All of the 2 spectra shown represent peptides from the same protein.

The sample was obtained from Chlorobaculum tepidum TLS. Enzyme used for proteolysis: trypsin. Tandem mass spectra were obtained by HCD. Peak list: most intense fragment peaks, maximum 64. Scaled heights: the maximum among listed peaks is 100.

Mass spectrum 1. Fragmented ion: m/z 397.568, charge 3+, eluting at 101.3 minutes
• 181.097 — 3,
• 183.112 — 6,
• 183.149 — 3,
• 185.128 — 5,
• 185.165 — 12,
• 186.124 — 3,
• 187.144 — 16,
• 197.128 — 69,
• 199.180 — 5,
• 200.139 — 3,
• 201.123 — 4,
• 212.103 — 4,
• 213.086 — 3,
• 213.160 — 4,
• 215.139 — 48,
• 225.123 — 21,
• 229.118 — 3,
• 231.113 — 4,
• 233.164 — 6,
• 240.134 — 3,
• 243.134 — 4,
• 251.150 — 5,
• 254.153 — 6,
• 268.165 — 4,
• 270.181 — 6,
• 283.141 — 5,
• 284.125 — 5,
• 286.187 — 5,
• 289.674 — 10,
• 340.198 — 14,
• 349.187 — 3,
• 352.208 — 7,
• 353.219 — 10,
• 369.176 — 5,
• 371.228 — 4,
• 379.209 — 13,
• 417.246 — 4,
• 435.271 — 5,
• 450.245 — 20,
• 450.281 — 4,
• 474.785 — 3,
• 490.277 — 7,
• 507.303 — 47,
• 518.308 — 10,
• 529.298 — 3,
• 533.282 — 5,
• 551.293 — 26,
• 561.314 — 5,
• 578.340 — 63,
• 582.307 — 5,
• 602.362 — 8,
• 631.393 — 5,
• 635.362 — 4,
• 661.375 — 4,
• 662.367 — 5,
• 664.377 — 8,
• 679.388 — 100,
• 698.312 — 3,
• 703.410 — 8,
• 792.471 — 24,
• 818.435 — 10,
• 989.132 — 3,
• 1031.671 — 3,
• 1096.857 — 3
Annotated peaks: 185.165: internal-VI-CO, 213.160: internal-VI, 215.139: a(2), 225.123: b(2)-H2O, 243.134: b(2), 254.153: y(4)++, 270.181: internal-LGV, 286.187: y(2)-NH3, 289.674: y(5)++, 340.198: y(6)++, 371.228: internal-GVIT, 450.281: y(3), 474.785: y(9)++, 490.277: y(4)-NH3, 507.303: y(4), 561.314: y(5)-NH3, 578.340: y(5), 661.375: y(6)-H2O, 662.367: y(6)-NH3, 679.388: y(6), 792.471: y(7)
Ranked matches:
1) ELGVITAGFRK - very high, 99%

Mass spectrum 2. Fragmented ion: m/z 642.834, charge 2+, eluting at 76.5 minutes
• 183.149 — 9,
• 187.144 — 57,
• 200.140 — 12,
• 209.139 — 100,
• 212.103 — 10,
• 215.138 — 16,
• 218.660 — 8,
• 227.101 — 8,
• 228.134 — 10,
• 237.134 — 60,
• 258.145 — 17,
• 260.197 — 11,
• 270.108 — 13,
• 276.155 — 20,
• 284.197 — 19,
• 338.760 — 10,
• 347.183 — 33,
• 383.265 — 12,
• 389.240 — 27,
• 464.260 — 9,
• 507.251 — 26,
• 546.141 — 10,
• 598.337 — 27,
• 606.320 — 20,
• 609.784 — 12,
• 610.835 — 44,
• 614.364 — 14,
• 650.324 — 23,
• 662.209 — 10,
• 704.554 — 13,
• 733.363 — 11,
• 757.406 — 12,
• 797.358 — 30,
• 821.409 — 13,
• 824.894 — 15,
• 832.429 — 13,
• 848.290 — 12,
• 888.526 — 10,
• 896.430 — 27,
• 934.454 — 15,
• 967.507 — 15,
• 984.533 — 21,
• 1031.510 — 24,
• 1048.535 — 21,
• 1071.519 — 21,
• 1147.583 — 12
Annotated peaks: 200.140: internal-VQ-CO, 209.139: a(2), 228.134: internal-VQ, 237.134: b(2), 258.145: y(2)-H2O, 276.155: y(2), 347.183: b(3)-H2O, 389.240: y(3), 464.260: b(4), 610.835: prec-CH4SO++, 650.324: b(6), 733.363: b(7)-CH4SO, 757.406: y(7)-CH4SO, 797.358: b(7), 821.409: y(7), 832.429: b(8)-CH4SO, 896.430: b(8), 984.533: y(9)-CH4SO, 1031.510: y(9)-NH3, 1048.535: y(9)
Ranked matches:
1) HVQVADM(ox)VLEK - very high, 99%

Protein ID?
Transcription termination factor Rho (rho, Q8KFQ8).

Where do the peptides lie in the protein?
ELGVITAGFRK (29-39), HVQVADMVLEK (250-260).

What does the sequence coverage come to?
Sequence coverage is 5% (22 of 429 residues).